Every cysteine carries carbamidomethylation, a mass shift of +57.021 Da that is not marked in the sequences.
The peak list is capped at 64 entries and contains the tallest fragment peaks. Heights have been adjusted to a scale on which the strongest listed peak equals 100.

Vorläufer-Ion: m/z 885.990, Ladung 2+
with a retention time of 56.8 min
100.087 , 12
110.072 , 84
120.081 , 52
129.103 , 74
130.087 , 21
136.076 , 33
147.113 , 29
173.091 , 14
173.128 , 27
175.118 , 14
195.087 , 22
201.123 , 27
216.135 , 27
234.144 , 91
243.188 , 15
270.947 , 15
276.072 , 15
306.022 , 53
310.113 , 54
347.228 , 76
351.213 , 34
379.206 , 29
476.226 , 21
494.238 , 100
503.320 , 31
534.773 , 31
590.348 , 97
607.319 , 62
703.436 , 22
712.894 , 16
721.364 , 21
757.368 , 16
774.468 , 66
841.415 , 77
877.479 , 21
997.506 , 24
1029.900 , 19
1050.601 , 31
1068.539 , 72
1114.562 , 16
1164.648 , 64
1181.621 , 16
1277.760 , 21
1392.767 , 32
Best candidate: LAGHDINYLALSGVLSK
ID confidence: 99%
Chemical formula: C80H131N21O24
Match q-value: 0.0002
Observed mass: 1769.965 Da
Order not shown by the fragments: L1-H4, Y8-L9, G13-V14
Fragment assignments: imm H at 110.072, y1-H2O+ at 129.103, y1-NH3+ at 130.087, imm Y at 136.076, y1+ at 147.113, int(LS-CO) at 173.128, int(GH) at 195.087, int(LS) at 201.123, y2-H2O+ at 216.135, y2+ at 234.144, int(GHD) at 310.113, y3+ at 347.228, a4+ at 351.213, b4+ at 379.206, b5-H2O+ at 476.226, b5+ at 494.238, y5+ at 503.320, b10++ at 534.773, y6+ at 590.348, b6+ at 607.319, y7+ at 703.436, b14++ at 712.894, b7+ at 721.364, y8+ at 774.468, p-NH3++ at 877.479, b9+ at 997.506, y10+ at 1050.601, b10+ at 1068.539, y11+ at 1164.648, b11+ at 1181.621, y12+ at 1277.760, y13+ at 1392.767

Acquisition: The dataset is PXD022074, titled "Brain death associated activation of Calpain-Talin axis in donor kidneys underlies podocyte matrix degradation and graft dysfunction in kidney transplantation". The specimen is from Homo sapiens. Recorded for this sample: run type: fraction series; material: kidney cortex biopsy, pooled; fraction: gel slice 15. Digestion protease: trypsin. The instrument was Q Exactive HF.